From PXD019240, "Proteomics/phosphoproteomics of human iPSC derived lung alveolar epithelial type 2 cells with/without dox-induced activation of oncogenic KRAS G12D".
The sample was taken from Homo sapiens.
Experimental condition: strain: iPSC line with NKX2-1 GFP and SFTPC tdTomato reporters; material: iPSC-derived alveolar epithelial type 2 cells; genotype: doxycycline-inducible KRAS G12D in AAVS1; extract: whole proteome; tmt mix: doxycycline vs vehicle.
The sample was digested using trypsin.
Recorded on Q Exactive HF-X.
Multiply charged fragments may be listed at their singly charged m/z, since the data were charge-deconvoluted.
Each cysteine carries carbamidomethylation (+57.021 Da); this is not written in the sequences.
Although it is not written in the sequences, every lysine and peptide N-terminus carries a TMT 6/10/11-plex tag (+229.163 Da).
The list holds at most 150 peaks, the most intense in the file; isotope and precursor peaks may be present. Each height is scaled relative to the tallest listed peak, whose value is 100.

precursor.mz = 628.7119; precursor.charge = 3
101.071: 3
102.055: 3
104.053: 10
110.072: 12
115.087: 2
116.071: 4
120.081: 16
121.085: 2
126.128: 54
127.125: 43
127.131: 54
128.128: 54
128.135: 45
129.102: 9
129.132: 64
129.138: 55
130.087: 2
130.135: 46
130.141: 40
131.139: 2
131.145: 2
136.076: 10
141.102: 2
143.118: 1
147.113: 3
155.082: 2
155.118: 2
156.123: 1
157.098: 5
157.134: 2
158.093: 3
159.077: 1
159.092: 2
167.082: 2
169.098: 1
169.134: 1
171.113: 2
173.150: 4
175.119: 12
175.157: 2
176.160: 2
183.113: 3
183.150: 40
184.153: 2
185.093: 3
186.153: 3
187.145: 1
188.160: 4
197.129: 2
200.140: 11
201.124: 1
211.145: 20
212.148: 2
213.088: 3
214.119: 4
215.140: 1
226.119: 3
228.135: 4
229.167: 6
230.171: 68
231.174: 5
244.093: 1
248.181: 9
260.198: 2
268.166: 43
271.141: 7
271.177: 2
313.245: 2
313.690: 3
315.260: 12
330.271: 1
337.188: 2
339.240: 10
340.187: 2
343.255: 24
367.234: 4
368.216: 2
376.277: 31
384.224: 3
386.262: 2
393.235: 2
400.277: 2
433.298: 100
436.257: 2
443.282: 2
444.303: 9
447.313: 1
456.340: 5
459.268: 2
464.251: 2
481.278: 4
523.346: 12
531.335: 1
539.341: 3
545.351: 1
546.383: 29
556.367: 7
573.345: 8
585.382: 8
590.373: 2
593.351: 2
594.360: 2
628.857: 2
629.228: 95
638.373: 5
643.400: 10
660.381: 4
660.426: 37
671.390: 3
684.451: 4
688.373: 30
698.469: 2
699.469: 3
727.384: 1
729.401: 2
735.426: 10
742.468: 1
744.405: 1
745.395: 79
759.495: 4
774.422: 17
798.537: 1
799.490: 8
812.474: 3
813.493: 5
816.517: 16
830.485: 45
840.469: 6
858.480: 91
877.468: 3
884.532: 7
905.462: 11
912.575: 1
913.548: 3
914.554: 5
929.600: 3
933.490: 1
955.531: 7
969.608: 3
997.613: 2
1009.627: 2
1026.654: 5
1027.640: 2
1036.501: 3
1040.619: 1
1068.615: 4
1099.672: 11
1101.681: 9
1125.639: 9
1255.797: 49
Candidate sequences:
1) LTEDGLPLGVNLGK: near certain
Modified residues: only the fixed ones; Chemical formula: C79[13C]8H148N18[15N]2O25; Theoretical neutral mass: 1883.1134 Da; Precursor error: +0.3 ppm; Matched intensity: 73%; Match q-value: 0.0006; Observed mass: 1883.114 Da
Peaks accounted for: y1 at 376.277 | y2 at 433.298 | y3 at 546.383 | y4 at 660.426 | y5 at 759.495 | y6 at 816.517 | y7 at 929.600 | y8 at 1026.654 | b1 at 343.255 | b2 at 444.303 | b3 at 573.345 | b4 at 688.373 | b5 at 745.395 | b6 at 858.480 | b7 at 955.531 | b8 at 1068.615 | b9 at 1125.639 | y4-NH3 at 643.400 | y5-NH3 at 742.468 | y6-NH3 at 799.490 | y7-NH3 at 912.575 | y8-NH3 at 1009.627 | y10-NH3++ at 590.373 | b5-H2O at 727.384 | b6-H2O at 840.469 | a1 at 315.260 | a3 at 545.351 | a4 at 660.381 | a6 at 830.485 | a8 at 1040.619 | int(GV-CO) at 129.102 | int(GL-CO) at 143.118 | int(GV) at 157.098 | int(GL) at 171.113 | int(LP-CO) at 183.150 | int(NL-CO) at 200.140 | int(LP) at 211.145 | int(VN) at 214.119 | int(NL) at 228.135 | int(GLP) at 268.166 | int(GVN) at 271.141 | int(PLGV) at 367.234 | int(LGVN) at 384.224 | int(PLGVN) at 481.278 | int(PLGVNL) at 594.360 | imm E at 102.055 | whole tag at 230.171 | reporter ion at 126.128 | reporter ion at 127.125 | reporter ion at 127.131 | reporter ion at 128.128 | reporter ion at 128.135 | reporter ion at 129.132 | reporter ion at 129.138 | reporter ion at 130.135 | reporter ion at 130.141 | reporter ion at 131.139 | reporter ion at 131.145 | int(LP-CO) M+1 at 184.153 | int(LP) M+1 at 212.148 | whole tag M+1 at 231.174